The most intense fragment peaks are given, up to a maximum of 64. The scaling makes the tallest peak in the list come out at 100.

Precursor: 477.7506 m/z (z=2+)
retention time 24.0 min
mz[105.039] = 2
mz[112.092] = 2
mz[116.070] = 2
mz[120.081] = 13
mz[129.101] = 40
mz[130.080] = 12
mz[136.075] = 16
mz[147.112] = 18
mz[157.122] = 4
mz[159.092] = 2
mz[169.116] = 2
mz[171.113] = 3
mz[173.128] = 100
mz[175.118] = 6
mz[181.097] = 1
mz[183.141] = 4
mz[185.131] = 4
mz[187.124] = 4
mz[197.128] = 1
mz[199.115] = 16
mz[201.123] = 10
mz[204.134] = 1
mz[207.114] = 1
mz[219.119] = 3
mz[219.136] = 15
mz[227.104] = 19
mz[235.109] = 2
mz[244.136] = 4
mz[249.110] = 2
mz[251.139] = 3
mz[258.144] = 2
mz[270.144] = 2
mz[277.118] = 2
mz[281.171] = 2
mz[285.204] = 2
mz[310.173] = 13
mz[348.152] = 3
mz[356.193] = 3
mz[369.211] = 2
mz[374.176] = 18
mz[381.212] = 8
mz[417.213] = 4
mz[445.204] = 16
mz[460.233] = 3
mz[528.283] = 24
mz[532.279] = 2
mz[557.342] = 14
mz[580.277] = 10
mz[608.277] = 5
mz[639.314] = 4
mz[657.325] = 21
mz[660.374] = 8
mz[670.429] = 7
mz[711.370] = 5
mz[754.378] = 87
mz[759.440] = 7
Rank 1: SIPEFAYK
Posterior probability: 0.99
Not ruled out: n/a
Modified residues: none | Molecular formula: C46H67N9O13 | Monoisotopic mass: 953.4858 Da | Error: +0.9 ppm | Share of listed intensity explained: 68% | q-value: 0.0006 | Measured neutral mass: 953.487 Da | Order taken from the database: S1-I2
Explained peaks:
y1	147.112
y2	310.173
y3	381.212
y4	528.283
y5	657.325
y6	754.378
b2	201.123
y1-H2O	129.101
y5-H2O	639.314
a2	173.128
int. AY-CO	207.114
int. PE	227.104
int. AY	235.109
int. EF	277.118
int. EFA	348.152
int. PEFA	445.204
Imm-F	120.081
Imm-Y	136.075

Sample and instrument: Enzyme: trypsin.